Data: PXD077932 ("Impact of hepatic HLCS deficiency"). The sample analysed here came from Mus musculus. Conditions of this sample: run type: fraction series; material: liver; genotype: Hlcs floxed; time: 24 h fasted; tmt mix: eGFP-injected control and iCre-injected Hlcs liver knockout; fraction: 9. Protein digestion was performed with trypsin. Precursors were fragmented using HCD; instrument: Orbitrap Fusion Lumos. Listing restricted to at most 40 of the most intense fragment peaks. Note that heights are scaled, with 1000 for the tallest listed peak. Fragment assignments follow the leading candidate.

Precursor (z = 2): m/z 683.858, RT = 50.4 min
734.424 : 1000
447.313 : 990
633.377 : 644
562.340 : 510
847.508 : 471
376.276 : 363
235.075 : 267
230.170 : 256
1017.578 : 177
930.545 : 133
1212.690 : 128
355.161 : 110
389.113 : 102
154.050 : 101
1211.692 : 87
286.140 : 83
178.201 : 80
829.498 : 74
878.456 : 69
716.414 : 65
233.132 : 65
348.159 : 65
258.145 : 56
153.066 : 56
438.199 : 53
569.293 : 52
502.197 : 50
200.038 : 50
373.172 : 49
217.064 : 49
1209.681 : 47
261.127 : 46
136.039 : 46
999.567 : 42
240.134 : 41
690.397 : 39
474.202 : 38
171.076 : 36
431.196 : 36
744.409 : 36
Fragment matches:
m/z 376.276: y1
m/z 447.313: y2
m/z 562.340: y3
m/z 633.377: y4
m/z 734.424: y5
m/z 847.508: y6
m/z 286.140: b3
m/z 373.172: b4
m/z 716.414: y5-H2O
m/z 829.498: y6-H2O
m/z 930.545: y7-CH4SO
m/z 1017.578: y8-CH4SO
m/z 355.161: b4-H2O
m/z 502.197: b5-H2O
m/z 569.293: b6-CH4SO
m/z 258.145: a3
m/z 217.064: int(SM(+15.99)-H2O)
m/z 233.132: int(M(+15.99)L-CO)
m/z 235.075: int(SM(+15.99))
m/z 261.127: int(M(+15.99)L)
m/z 348.159: int(ISM(+15.99))
m/z 230.170: intact tag
Best hit: DGISM(+15.99)LTADAK(+229.16) [99%]
Theoretical neutral mass: 1365.7013 Da | Backbone bonds with an ion: 8 of 10 | Protein match: Junctional adhesion molecule A (F11r, O88792) | Location: 168-178 | Stretches of unproven order: D1-I3